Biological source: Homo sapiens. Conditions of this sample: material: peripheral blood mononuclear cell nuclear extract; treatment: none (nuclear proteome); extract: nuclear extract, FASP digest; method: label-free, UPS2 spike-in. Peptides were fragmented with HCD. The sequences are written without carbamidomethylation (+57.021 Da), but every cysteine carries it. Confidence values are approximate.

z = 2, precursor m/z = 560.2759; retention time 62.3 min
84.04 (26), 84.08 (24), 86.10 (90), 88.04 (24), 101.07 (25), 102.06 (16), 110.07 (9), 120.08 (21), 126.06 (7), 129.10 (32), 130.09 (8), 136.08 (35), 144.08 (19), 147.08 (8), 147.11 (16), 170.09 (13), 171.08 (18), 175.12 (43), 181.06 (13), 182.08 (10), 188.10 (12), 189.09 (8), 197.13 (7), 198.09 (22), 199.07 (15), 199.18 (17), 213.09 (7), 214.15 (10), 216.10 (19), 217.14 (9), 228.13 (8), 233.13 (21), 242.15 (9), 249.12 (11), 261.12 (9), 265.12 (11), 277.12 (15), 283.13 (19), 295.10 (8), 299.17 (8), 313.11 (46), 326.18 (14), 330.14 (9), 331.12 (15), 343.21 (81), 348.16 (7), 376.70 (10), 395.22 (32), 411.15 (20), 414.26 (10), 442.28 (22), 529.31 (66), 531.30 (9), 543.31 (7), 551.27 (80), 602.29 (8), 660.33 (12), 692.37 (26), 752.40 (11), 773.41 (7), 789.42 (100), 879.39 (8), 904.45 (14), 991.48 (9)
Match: QSDPYSVPAR [near certain]
Mods: none
Elemental formula: C48H74N14O17
Calculated monoisotopic mass: 1118.5356 Da
Share of listed intensity explained: 61%
Backbone bonds with an ion: 8 of 9
Source protein: Vinculin (VCL, P18206)
Location: 96-105
Residues whose order the peaks leave open: P8-A9
Assignments: 84.04 immonium Q-NH3, 88.04 immonium D, 101.07 a(1)+, 136.08 immonium Y, 175.12 y(1)+, 188.10 a(2)+, 197.13 internal-VP, 198.09 b(2)-H2O+, 199.07 b(2)-NH3+, 213.09 internal-DP, 216.10 b(2)+, 233.13 internal-PY-CO, 261.12 internal-PY, 313.11 b(3)-H2O+, 326.18 y(3)-NH3+, 330.14 internal-PYS-H2O, 331.12 b(3)+, 343.21 y(3)+, 348.16 internal-PYS, 395.22 y(7)++, 411.15 b(4)-NH3+, 442.28 y(4)+, 529.31 y(5)+, 551.27 parent-H2O++, 692.37 y(6)+, 789.42 y(7)+, 904.45 y(8)+, 991.48 y(9)+